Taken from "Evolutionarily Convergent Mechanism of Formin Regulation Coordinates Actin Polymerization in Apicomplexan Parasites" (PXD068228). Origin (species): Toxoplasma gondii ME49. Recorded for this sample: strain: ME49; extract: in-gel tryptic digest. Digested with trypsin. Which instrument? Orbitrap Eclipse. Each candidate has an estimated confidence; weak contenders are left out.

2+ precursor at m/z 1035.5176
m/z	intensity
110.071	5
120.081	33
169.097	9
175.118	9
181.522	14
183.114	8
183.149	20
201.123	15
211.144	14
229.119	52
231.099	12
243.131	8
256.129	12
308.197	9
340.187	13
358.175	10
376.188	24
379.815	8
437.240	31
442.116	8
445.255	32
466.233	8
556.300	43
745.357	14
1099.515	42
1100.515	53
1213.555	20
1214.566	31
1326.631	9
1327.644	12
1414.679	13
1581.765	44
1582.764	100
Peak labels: 175.118 y1; 445.255 y4; 745.357 y7; 1099.515 y10; 1213.555 y11; 1326.631 y12; 1581.765 y15; 229.119 b2; 376.188 b3; 358.175 b3-H2O; 201.123 a2; 169.097 PA internal; 183.149 LP-CO internal; 211.144 LP internal; 256.129 PAS internal; 120.081 imm(F); 1100.515 y10 isotope; 1327.644 y12 isotope
Suggested sequence: EVFLPASLNPQENADAQAR [confident]
Modified residues: none | Elemental formula: C89H140N26O31 | Bond coverage: 9 of 18 | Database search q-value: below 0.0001 | Measured neutral mass: 2069.021 Da | Order taken from the database: E1-V2, P5-S7, P10-E12, N13-D15, A16-A18